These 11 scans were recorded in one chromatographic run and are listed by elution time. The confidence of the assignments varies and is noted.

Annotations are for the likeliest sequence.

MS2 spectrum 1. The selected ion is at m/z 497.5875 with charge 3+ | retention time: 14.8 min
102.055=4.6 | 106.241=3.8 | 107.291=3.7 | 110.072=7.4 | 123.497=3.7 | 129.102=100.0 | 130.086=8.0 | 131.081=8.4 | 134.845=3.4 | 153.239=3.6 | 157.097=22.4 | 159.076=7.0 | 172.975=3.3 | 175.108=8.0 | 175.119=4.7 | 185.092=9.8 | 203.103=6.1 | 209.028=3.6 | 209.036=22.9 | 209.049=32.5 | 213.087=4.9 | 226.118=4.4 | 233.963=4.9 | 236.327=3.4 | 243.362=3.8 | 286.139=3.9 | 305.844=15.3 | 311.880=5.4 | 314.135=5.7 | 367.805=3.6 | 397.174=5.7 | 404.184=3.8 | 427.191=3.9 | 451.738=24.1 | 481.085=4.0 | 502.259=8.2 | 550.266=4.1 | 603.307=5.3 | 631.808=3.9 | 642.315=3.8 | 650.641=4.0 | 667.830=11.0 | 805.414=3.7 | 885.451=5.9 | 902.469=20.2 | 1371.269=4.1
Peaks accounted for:
131.081: y2(2+) +NK
805.414: y7
902.469: y8 +P
451.738: y8(2+)
502.259: y9(2+) +T
603.307: y11(2+) +TT
667.830: y12(2+) +E
157.097: b2 +GV
286.139: b3 +E
130.086: y1-NH3
550.266: b11-NH3(2+)
129.102: a2
175.108: internal-TT-CO
185.092: internal-PS
203.103: internal-TT
642.315: internal-PSKQSN
102.055: immonium E
ID: GVETTTPSKQSNNK
Chance of being right: 90%
Formula: C60H103N19O25
Intensity explained: 57%
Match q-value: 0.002
Cleavage: one end was not made by the enzyme
Order not fixed by the main ion series: G1-V2, S8-N12, N13-K14

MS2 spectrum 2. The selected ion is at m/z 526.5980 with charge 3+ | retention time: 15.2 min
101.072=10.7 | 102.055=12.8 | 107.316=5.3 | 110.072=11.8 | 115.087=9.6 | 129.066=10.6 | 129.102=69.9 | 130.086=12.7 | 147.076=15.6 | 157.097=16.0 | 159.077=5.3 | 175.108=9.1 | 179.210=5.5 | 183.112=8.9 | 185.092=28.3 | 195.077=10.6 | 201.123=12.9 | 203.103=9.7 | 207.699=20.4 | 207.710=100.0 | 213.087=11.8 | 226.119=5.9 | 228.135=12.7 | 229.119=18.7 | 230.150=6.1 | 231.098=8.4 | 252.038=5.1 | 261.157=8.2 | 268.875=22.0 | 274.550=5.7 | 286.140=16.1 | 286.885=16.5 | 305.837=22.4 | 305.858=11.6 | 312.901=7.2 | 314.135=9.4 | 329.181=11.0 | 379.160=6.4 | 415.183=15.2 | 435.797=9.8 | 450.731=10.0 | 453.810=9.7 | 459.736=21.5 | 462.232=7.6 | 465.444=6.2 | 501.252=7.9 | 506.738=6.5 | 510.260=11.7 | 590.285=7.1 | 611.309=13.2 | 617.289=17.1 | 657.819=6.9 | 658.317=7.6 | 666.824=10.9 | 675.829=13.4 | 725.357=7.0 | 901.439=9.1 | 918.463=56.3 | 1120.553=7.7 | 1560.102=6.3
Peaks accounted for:
261.157: y2 +NK
462.232: y4 +SN
590.285: y5 +Q
918.463: y8 +P(ox)SK
459.736: y8(2+)
510.260: y9(2+) +T
1120.553: y10 +T
611.309: y11(2+) +T
675.829: y12(2+) +E
725.357: y13(2+) +V
129.066: b2 +AG
228.135: b3 +V
129.102: y1-H2O
130.086: y1-NH3
901.439: y8-NH3
450.731: y8-H2O(2+)
501.252: y9-H2O(2+)
666.824: y12-H2O(2+)
101.072: a2
286.140: internal-GVE
329.181: internal-P(ox)SK
658.317: internal-P(ox)SKQSN
102.055: immonium E
ID: AGVETTTP(ox)SKQSNNK
Chance of being right: 75%
Could also be: anything else 25%

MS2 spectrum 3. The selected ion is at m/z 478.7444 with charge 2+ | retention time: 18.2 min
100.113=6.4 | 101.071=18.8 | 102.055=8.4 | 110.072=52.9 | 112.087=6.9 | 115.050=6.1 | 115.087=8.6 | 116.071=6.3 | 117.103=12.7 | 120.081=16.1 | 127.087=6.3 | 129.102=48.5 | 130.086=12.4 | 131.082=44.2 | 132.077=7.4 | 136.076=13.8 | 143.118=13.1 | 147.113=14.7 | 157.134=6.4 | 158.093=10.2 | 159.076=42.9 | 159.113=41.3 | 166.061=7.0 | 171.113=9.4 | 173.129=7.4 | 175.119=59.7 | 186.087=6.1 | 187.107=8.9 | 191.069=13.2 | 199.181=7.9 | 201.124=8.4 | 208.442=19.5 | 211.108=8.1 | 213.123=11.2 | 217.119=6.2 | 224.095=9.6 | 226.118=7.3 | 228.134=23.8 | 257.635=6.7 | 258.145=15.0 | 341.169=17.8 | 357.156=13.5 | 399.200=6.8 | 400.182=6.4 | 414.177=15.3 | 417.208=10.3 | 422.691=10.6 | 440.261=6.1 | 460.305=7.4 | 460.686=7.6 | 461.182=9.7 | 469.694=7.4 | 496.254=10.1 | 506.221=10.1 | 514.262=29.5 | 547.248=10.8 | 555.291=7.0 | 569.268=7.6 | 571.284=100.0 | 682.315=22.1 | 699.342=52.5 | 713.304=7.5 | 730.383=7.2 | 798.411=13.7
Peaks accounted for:
175.119: y1 +R
417.208: y3 +P(ox)E
514.262: y4 +P
257.635: y4(2+)
571.284: y5 +G
699.342: y6 +Q
798.411: y7 +V
159.076: b2 +SA
258.145: b3 +V
158.093: y1-NH3
399.200: y3-H2O
400.182: y3-NH3
496.254: y4-H2O
682.315: y6-NH3
341.169: y6-H2O(2+)
131.082: a2
143.118: internal-AV-CO
171.113: internal-AV
186.087: internal-QG
211.108: internal-PP(ox)
228.134: internal-VQ
101.071: immonium Q
102.055: immonium E
112.087: immonium R-NH3
ID: SAVQGPP(ox)ER
Chance of being right: 70%
Could also be: anything else 30%

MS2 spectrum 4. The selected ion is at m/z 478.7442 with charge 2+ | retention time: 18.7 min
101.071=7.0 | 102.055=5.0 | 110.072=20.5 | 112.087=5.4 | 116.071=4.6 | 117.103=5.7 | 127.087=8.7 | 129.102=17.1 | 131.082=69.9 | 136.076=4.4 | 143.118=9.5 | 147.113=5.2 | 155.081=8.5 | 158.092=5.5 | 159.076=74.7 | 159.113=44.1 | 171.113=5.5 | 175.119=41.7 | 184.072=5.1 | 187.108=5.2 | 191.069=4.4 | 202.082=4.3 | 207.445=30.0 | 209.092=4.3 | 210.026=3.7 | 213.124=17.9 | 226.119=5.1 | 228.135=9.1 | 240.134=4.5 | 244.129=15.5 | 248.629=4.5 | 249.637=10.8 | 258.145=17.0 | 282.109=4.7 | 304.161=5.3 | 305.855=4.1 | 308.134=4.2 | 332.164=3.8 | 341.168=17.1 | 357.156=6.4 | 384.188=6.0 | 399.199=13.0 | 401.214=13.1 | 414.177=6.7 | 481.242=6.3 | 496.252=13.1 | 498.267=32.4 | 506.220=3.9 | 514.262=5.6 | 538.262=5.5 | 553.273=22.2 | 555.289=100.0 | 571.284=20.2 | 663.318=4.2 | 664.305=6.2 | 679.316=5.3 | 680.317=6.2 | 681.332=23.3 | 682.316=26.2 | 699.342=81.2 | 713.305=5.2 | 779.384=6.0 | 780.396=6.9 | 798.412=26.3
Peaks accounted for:
175.119: y1 +R
304.161: y2 +E
401.214: y3 +P
514.262: y4 +P(ox)
571.284: y5 +G
699.342: y6 +Q
798.412: y7 +V
159.076: b2 +SA
258.145: b3 +V
158.092: y1-NH3
384.188: y3-NH3
496.252: y4-H2O
248.629: y4-H2O(2+)
553.273: y5-H2O
681.332: y6-H2O
682.316: y6-NH3
341.168: y6-H2O(2+)
780.396: y7-H2O
240.134: b3-H2O
538.262: b6-H2O
131.082: a2
143.118: internal-AV-CO
171.113: internal-AV
228.135: internal-VQ
101.071: immonium Q
102.055: immonium E
112.087: immonium R-NH3
ID: SAVQGP(ox)PER
Chance of being right: 40%
Could also be: anything else 60%

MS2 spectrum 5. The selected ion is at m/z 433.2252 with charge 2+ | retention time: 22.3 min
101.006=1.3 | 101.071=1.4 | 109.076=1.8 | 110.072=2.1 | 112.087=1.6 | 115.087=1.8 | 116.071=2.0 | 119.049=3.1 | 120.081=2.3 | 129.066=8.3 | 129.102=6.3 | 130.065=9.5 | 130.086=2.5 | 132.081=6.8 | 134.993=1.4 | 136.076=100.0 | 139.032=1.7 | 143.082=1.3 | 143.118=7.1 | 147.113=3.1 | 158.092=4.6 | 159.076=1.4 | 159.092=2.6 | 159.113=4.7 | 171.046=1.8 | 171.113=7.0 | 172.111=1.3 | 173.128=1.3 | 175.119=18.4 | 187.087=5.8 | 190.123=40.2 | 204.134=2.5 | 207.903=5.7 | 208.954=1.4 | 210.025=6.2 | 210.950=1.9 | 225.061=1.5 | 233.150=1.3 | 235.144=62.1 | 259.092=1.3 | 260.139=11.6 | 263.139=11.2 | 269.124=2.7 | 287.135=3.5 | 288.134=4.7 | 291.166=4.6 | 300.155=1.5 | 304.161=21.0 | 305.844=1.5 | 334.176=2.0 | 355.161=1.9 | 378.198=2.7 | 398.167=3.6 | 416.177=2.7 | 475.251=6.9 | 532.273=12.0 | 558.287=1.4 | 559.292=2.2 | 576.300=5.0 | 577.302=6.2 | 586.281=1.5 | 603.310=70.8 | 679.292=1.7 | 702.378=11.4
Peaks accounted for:
175.119: y1 +R
304.161: y2 +E
532.273: y4 +VE
603.310: y5 +A
702.378: y6 +V
263.139: b2 +YV
334.176: b3 +A
158.092: y1-NH3
287.135: y2-NH3
416.177: y3-NH3
586.281: y5-NH3
235.144: a2
143.118: internal-VA-CO
171.113: internal-VA
259.092: internal-EE
300.155: internal-AVE
112.087: immonium R-NH3
136.076: immonium Y
ID: YVAVEER
Chance of being right: 95%
Formula: C38H60N10O13
Intensity explained: 64%
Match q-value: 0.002
Protein: Polymeric immunoglobulin receptor (PIGR, P01833)
Location: 559-565
Protein's organism: Homo sapiens
Cleavage: one end was not made by the enzyme
Order not fixed by the main ion series: V4-E5

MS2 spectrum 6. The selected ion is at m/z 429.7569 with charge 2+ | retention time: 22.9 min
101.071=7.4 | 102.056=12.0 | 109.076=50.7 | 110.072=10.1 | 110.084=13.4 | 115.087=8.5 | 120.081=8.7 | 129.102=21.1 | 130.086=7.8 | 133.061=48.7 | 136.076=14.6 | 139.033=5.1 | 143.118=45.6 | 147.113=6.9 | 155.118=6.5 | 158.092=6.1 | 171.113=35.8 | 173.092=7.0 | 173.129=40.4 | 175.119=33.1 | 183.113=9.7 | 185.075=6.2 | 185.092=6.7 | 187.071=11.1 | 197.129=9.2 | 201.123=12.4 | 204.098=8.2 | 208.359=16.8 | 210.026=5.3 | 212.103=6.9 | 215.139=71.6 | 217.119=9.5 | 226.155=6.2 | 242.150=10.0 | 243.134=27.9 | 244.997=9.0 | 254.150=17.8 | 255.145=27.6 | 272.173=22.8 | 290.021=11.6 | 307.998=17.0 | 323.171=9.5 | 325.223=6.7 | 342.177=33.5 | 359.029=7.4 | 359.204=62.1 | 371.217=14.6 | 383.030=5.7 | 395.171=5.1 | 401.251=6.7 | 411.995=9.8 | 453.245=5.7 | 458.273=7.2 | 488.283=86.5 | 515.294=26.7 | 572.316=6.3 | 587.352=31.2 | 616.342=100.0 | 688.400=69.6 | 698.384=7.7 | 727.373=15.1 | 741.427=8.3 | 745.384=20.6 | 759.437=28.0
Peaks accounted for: none made
ID: no confident match

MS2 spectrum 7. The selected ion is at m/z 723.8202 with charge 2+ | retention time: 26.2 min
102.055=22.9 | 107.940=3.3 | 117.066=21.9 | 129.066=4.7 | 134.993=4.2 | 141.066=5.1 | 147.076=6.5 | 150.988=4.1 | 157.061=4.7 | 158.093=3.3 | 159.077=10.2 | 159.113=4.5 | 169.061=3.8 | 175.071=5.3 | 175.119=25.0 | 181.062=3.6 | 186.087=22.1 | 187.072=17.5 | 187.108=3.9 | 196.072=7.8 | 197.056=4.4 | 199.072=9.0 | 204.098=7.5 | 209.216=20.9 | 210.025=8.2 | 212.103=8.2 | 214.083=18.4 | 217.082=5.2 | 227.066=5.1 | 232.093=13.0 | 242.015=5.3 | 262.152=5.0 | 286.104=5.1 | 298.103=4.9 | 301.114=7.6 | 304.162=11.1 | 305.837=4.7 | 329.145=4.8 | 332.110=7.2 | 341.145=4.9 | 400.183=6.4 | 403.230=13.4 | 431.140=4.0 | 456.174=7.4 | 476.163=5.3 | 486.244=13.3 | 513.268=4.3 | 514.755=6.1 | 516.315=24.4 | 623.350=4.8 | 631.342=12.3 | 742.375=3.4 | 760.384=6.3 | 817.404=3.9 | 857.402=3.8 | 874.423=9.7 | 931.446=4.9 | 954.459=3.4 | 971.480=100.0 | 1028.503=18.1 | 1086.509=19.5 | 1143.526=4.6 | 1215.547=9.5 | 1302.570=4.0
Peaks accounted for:
175.119: y1 +R
304.162: y2 +E
403.230: y3 +V
516.315: y4 +I
631.342: y5 +D
760.384: y6 +E
874.423: y7 +N
971.480: y8 +P
486.244: y8(2+)
1086.509: y9 +D
1215.547: y10 +E
232.093: b2 +(cam)-SS
476.163: b4 +ED
158.093: y1-NH3
742.375: y6-H2O
857.402: y7-NH3
954.459: y8-NH3
214.083: b2-H2O
117.066: a1
204.098: a2
199.072: internal-SE-H2O
212.103: internal-PN
217.082: internal-SE
332.110: internal-SED
341.145: internal-PNE
456.174: internal-EDPN
102.055: immonium E
ID: (cam)-SSEDPNEDIVER
Chance of being right: 70%
Could also be: anything else 30%

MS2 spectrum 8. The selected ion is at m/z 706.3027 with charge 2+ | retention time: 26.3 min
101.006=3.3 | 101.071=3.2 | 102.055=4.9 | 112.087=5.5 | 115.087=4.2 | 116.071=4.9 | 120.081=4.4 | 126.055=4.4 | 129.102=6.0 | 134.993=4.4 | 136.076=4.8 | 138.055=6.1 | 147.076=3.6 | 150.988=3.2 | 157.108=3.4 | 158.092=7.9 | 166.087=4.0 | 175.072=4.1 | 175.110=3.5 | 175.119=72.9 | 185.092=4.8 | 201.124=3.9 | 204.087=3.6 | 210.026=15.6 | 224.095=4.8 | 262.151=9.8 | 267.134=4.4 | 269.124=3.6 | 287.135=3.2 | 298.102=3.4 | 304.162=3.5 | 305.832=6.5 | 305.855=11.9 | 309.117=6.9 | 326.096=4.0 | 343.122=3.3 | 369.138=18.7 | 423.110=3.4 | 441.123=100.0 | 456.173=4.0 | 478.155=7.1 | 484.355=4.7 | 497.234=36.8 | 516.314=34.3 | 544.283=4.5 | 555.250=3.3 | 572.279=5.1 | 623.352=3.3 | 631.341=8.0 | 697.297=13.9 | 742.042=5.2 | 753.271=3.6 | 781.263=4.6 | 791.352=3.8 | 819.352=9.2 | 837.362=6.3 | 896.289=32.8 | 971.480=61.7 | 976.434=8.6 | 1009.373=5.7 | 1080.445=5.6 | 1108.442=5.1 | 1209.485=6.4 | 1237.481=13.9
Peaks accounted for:
175.119: y1 +R
304.162: y2 +E
516.314: y4 +IV
631.341: y5 +D
971.480: y8 +PNE
175.072: b2 +SS
326.096: b3 +E(na)
441.123: b4 +D
781.263: b7 +PNE
896.289: b8 +D
1009.373: b9 +I
1108.442: b10 +V
1237.481: b11 +E
157.108: y1-H2O
158.092: y1-NH3
287.135: y2-NH3
423.110: b4-H2O
147.076: a2
298.102: a3
753.271: a7
1080.445: a10
1209.485: a11
697.297: precursor-H2O(2+)
456.173: internal-DPNE
478.155: internal-E(na)DPN
102.055: immonium E
112.087: immonium R-NH3
ID: SSEDPNEDIVER and a sodium ion in place of a proton (+21.982 Da), position not fixed by the fragments
Chance of being right: 90%
Protein: Immunoglobulin J chain (JCHAIN, P01591)
Location: 47-58
Protein's organism: Homo sapiens

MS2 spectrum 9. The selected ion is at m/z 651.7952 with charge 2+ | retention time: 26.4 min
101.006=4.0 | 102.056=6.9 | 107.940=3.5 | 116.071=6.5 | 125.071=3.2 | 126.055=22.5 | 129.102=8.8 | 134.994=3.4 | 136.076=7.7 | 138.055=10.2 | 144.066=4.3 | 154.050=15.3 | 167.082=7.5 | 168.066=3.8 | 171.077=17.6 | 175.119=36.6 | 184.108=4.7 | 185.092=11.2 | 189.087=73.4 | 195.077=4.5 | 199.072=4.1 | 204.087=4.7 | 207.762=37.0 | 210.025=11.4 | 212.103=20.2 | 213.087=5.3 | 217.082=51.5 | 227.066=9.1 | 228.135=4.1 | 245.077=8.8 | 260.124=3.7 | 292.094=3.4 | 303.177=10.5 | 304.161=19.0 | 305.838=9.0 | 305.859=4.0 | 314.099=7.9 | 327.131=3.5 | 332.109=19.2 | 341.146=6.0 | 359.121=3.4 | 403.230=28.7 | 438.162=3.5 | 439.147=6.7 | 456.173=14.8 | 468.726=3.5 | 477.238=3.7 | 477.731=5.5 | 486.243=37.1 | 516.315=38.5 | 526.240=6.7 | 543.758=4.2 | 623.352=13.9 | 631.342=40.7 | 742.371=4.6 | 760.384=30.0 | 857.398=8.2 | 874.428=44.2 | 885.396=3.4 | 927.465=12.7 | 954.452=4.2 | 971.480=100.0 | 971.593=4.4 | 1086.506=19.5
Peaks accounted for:
175.119: y1 +R
304.161: y2 +E
403.230: y3 +V
516.315: y4 +I
631.342: y5 +D
760.384: y6 +E
874.428: y7 +N
971.480: y8 +P
486.243: y8(2+)
1086.506: y9 +D
543.758: y9(2+)
217.082: b2 +SE
332.109: b3 +D
742.371: y6-H2O
857.398: y7-NH3
954.452: y8-NH3
477.238: y8-H2O(2+)
477.731: y8-NH3(2+)
199.072: b2-H2O
314.099: b3-H2O
189.087: a2
184.108: internal-PN-CO
185.092: internal-DP-CO
212.103: internal-PN
213.087: internal-DP
227.066: internal-ED-H2O
245.077: internal-ED
327.131: internal-DPN
341.146: internal-PNE
359.121: internal-NED
456.173: internal-EDPN
102.056: immonium E
ID: SEDPNEDIVER
Chance of being right: 99%
Formula: C52H83N15O24
Intensity explained: 72%
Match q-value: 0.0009
Protein: Immunoglobulin J chain (JCHAIN, P01591)
Location: 48-58
Protein's organism: Homo sapiens
Cleavage: one end was not made by the enzyme
Order not fixed by the main ion series: S1-E2

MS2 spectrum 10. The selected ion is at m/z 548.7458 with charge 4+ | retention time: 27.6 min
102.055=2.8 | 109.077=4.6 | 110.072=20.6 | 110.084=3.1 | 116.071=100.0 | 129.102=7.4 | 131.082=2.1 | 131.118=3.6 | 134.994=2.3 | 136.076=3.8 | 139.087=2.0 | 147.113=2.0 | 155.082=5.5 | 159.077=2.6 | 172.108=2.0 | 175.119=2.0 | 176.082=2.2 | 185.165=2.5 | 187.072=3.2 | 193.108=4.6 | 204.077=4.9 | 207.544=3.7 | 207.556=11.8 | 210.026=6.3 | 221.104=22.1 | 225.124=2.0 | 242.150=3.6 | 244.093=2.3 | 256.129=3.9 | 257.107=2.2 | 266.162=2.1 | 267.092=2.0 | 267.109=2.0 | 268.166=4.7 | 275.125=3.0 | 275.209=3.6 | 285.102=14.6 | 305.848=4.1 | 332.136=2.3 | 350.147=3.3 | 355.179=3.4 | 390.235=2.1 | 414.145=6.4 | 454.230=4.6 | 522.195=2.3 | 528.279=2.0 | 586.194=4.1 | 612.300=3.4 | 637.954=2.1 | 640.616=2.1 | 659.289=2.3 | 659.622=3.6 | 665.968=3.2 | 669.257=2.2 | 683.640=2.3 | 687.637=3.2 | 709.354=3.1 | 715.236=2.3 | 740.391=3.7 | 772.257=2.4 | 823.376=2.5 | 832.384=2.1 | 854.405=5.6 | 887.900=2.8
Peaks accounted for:
116.071: y1 +P
285.102: b2 +M(ox)H
414.145: b3 +E
586.194: b5 +GD
715.236: b6 +E
772.257: b7 +G
669.257: b12(2+)
659.289: b19(3+)
256.129: y3-H2O
612.300: y7-H2O
709.354: y8-H2O
221.104: b2-CH4SO
267.092: b2-H2O
350.147: b3-CH4SO
522.195: b5-CH4SO
257.107: a2
131.082: internal-GT-CO
155.082: internal-GP
159.077: internal-GT
187.072: internal-EG
244.093: internal-GEG
266.162: internal-HK
267.109: internal-HE
268.166: internal-PGL
275.125: internal-HH
454.230: internal-PGLGE
102.055: immonium E
110.072: immonium H
659.622: b19(3+) 13C
ID: M(ox)HEGDEGPGHHHKPGLGEGTP
Chance of being right: 30%
Could also be: MH(ox)EGDEGPGHHHKPGLGEGTP 10%; anything else 60%
The site of the modification is ambiguous.

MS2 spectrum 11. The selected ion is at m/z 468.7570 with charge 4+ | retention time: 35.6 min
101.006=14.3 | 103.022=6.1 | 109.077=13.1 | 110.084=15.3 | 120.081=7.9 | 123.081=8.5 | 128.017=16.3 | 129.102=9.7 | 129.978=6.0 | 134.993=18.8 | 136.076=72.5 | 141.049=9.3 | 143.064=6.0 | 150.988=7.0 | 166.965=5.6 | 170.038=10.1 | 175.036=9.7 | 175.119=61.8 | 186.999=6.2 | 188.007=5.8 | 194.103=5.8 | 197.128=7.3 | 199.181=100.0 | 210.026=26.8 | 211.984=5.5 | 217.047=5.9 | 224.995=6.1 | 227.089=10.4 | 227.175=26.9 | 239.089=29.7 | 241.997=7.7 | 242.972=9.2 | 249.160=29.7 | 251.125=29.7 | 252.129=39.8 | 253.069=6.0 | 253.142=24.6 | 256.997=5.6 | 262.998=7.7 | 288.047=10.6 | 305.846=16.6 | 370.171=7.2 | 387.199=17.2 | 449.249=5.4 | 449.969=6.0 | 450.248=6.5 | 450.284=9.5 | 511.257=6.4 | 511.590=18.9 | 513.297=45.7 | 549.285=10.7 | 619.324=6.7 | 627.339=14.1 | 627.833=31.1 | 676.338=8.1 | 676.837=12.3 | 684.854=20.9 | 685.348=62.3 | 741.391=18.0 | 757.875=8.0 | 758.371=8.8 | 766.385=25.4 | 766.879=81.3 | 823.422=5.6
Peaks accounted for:
175.119: y1 +R
387.199: y3 +PD
194.103: y3(2+)
741.391: y7
449.249: y8(2+) +R
513.297: y9(2+) +K
627.833: y11(2+) +NN(deam)
685.348: y12(2+) +D
766.879: y13(2+) +Y
511.590: y13(3+)
823.422: y14(2+) +I
549.285: y14(3+)
227.175: b2 +LL
370.171: y3-NH3
619.324: y11-NH3(2+)
676.338: y12-H2O(2+)
676.837: y12-NH3(2+)
757.875: y13-H2O(2+)
758.371: y13-NH3(2+)
199.181: a2
136.076: immonium Y
ID: LLIYDNN(deam)KRPSGIPDR
Chance of being right: 55%
Could also be: LLIYDN(deam)NKRPSGIPDR 40%
The site of the modification is ambiguous.
Protein: Immunoglobulin lambda variable 1-51 (IGLV1-51, P01701)
Location: 66-81
Protein's organism: Homo sapiens

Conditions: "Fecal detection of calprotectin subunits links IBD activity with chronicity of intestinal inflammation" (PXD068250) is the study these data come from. Organism: Homo sapiens. The study examines the configurations (dimers versus heterotetramer) and functions of the calprotectin subunits S100A8 and S100A9 in inflammatory bowel disease. Stool from patients with active IBD was used for co-immunoprecipitation with S100A8 or S100A9 antibodies to define their protein interaction partners, and size-exclusion fractions of stool and recombinant proteins were analysed by LC-MS/MS. Stool supernatant co-immunoprecipitation with S100A8 or S100A9 antibodies on magnetic beads, formic acid elution, trypsin digestion with DTT/iodoacetamide; some samples spiked with heavy peptides; LC-MS/MS on Orbitrap Eclipse. Proteins were proteolysed with trypsin. Instrument used: Orbitrap Eclipse. Fragmentation used: HCD.